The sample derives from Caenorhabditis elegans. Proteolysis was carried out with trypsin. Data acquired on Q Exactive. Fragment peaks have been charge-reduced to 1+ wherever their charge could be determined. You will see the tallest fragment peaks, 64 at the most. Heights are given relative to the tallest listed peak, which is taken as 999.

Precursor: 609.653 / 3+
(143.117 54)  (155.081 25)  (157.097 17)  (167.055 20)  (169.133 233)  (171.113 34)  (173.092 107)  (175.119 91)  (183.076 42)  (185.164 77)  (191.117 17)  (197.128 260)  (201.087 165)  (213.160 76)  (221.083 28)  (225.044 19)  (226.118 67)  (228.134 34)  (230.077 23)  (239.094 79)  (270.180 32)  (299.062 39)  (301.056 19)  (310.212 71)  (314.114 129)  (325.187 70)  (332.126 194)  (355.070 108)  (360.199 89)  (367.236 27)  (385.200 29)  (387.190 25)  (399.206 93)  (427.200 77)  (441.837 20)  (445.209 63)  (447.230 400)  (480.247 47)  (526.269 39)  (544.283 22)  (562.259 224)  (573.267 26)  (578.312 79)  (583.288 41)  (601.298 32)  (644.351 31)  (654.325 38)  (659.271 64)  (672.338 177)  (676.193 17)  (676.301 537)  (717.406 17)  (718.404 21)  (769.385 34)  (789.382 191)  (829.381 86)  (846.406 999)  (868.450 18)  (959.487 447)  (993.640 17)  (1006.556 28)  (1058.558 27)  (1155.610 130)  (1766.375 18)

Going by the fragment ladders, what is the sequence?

Precursor m/z 609.653 at 3+ works out to 1825.937 Da neutral mass.

Beginning at water plus a proton (19.018), read the y ions from the C-terminus:
y1 175.119: +156.101 = R
y? 360.199: +185.080 = maybe A + N, or G + Q; order not shown
y? 447.230: +87.031 = S
y? 562.259: +115.029 = D
y? 676.301: +114.042 = N
y? 789.382: +113.081 = L/I
y? 846.406: +57.024 = G
y? 959.487: +113.081 = L/I
y? 1058.558: +99.071 = V
y? 1155.610: +97.052 = P
From the final y ion to the whole peptide (MH+): 671.33 = a stretch that the mass alone does not identify

Start at 1.007 (a proton) and follow the b series from the N-terminus:
b2 201.087: +200.080 = maybe A + E; order not shown
b3 332.126: +131.039 = M
b4 445.209: +113.083 = L/I
b5 544.283: +99.074 = V
b6 601.298: +57.015 = G
b7 672.338: +71.040 = A
b8 769.385: +97.047 = P
b9 868.450: +99.065 = V

Sequence with mass gaps: [gap 200.080]MLVGAPVLGLNDS[gap 185.080]R. Each L may be isoleucine.

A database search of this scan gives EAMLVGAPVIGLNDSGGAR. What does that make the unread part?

200.080: EA, 200.080 by calculation
185.080: GGA, 185.080 by calculation
Whole peptide: calculated 1825.936 Da, measured 1825.937.

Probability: 99%
Matched peaks: {"175.119": "y1+ +R", "360.199": "y4+ +GGA", "447.230": "y5+ +S", "562.259": "y6+ +D", "676.301": "y7+ +N", "789.382": "y8+ +L", "846.406": "y9+ +G", "959.487": "y10+ +I", "480.247": "y10++", "1058.558": "y11+ +V", "1155.610": "y12+ +P", "578.312": "y12++", "201.087": "b2+ +EA", "332.126": "b3+ +M", "445.209": "b4+ +L", "544.283": "b5+ +V", "601.298": "b6+ +G", "672.338": "b7+ +A", "769.385": "b8+ +P", "868.450": "b9+ +V", "659.271": "y7-NH3+", "829.381": "y9-NH3+", "183.076": "b2-H2O+", "314.114": "b3-H2O+", "427.200": "b4-H2O+", "526.269": "b5-H2O+", "583.288": "b6-H2O+", "654.325": "b7-H2O+", "173.092": "a2+", "143.117": "int(IG-CO)", "157.097": "int(VG)", "169.133": "int(PV-CO)", "171.113": "int(IG)", "185.164": "int(LV-CO)", "197.128": "int(PV)", "213.160": "int(LV)", "226.118": "int(GAP)", "228.134": "int(LN)", "230.077": "int(ND)", "270.180": "int(LVG)", "310.212": "int(PVI)", "325.187": "int(VGAP)", "367.236": "int(PVIG)"}